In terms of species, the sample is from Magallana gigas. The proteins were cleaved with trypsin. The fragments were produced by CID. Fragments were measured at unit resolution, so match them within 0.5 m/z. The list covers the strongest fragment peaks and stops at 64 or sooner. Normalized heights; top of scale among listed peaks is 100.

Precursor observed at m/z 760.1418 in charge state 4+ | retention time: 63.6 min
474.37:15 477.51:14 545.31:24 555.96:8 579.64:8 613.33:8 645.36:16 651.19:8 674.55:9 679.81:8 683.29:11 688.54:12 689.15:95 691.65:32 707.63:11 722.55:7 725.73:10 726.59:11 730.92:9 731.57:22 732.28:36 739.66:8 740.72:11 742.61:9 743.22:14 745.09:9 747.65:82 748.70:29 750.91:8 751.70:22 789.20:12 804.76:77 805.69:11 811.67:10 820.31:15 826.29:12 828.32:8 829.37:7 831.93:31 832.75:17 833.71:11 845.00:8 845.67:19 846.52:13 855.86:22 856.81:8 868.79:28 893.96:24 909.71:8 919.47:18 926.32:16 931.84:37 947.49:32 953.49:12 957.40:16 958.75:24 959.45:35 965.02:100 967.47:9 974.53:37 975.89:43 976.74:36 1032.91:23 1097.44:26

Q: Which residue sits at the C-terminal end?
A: K, lysine.

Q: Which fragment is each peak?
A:
474.37 y4
477.51 b8 2+
545.31 y5
555.96 b15 3+
579.64 b16 3+
613.33 b17 3+
674.55 y6
689.15 b19 3+
691.65 b12 2+
726.59 b6
731.57 y7
804.76 b14 2+
831.93 b23 3+
845.67 y8
846.52 y8 isotope
868.79 b16 2+
919.47 b17 2+
931.84 b26 3+
953.49 b8
974.53 y9
975.89 b18 2+
1032.91 b19 2+
1097.44 b20 2+

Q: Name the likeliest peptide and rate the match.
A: FRGHLDNISNNLLIGATNIENGEANNVK [confident]

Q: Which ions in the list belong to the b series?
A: b6, b8, b12, b14, b15, b16, b17, b18, b19, b20, b23 and b26.

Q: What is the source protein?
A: Aconitate hydratase, mitochondrial (CGI_10020381, K1QMY1), residues 607 to 634; number of other genes with the same peptide: 5.

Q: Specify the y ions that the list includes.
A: y4, y5, y6, y7, y8 and y9.